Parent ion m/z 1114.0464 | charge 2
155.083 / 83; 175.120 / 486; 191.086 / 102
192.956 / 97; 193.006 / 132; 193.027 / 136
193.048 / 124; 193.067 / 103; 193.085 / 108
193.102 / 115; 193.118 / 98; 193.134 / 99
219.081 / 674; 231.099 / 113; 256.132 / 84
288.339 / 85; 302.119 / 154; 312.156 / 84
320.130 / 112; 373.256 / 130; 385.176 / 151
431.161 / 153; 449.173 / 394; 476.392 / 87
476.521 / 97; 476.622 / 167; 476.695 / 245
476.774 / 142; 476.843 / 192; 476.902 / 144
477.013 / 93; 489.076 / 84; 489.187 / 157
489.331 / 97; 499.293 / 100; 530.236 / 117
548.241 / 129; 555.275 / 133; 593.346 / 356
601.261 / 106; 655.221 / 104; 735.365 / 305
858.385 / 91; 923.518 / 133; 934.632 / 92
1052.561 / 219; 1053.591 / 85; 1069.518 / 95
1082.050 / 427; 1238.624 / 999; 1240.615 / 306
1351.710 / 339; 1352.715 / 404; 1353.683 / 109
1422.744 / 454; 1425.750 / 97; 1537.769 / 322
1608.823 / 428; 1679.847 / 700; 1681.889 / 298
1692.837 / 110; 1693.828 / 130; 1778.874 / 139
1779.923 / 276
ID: M[+15.9949]ATEVAADALGEEW[+15.9949]KGYVVR, 0.70
Observed mass: 2226.078 Da
What each peak is: 155.083 [b(2)-CH4SO]; 175.120 [y(1)]; 191.086 [a(2)]; 219.081 [b(2)]; 231.099 [TE internal]; 256.132 [b(3)-CH4SO]; 302.119 [b(3)-H2O]; 320.130 [b(3)]; 373.256 [y(3)]; 385.176 [b(4)-CH4SO]; 431.161 [b(4)-H2O]; 449.173 [b(4)]; 530.236 [b(5)-H2O]; 548.241 [b(5)]; 593.346 [y(5)]; 923.518 [y(7)]; 1052.561 [y(8)]; 1082.050 [parent-CH4SO++]; 1238.624 [y(10)]; 1351.710 [y(11)]; 1352.715 [y(11) isotope]; 1422.744 [y(12)]; 1537.769 [y(13)]; 1608.823 [y(14)]; 1679.847 [y(15)]

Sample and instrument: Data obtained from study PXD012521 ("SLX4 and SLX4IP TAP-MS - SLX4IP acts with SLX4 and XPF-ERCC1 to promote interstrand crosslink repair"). Species of origin: Homo sapiens. Sample details: strain: HEK293T; material: cells; genotype: stable expression of C-terminal SFB-tagged SLX4IP; treatment: untreated; extract: tandem affinity purification (streptavidin and S-protein beads). Cleavage enzyme: trypsin. Mass spectrometer: Q Exactive. Fragmentation method: HCD.